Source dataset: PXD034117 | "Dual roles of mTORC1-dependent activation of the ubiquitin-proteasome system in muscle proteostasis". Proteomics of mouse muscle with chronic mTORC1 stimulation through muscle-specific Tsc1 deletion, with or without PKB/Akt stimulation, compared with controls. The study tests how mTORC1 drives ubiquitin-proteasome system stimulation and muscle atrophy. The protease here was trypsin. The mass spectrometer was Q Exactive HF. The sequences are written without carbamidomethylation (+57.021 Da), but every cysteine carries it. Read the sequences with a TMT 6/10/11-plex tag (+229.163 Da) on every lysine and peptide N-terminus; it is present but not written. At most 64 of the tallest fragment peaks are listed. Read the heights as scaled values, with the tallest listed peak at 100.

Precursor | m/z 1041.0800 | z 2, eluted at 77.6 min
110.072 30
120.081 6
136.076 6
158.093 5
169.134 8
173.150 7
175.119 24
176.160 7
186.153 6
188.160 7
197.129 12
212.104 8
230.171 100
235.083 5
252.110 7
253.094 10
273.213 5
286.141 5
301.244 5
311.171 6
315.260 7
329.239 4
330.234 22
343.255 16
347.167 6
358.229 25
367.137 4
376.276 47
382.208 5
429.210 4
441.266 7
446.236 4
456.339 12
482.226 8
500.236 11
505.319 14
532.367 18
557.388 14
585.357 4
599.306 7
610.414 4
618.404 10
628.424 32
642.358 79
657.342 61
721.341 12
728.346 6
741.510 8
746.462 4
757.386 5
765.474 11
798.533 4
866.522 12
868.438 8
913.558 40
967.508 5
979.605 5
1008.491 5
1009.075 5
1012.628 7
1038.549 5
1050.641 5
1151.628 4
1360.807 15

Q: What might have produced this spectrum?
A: QM(+15.99)TDPNVALTFLEK (0.98)

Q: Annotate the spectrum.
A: y1 = 376.276; y2 = 505.319; y3 = 618.404; y4 = 765.474; y5 = 866.522; y6 = 979.605; y7 = 1050.641; y10 = 1360.807; b1 = 358.229; b4 = 721.341; b2-CH4SO = 441.266; b4-CH4SO = 657.342; b6-CH4SO = 868.438; b7-CH4SO = 967.508; b8-CH4SO = 1038.549; b9-CH4SO = 1151.628; a1 = 330.234; parent-CH4SO++ = 1009.075; int(PNV) = 311.171; int(PNVA) = 382.208; immonium F = 120.081; intact tag = 230.171

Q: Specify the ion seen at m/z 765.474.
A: m/z 765.474 = y4; the last 4 residues (FLEK), charge 1+.

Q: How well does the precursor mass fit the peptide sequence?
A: The m/z should be 1041.0713 in theory, so the error is +8.4 ppm.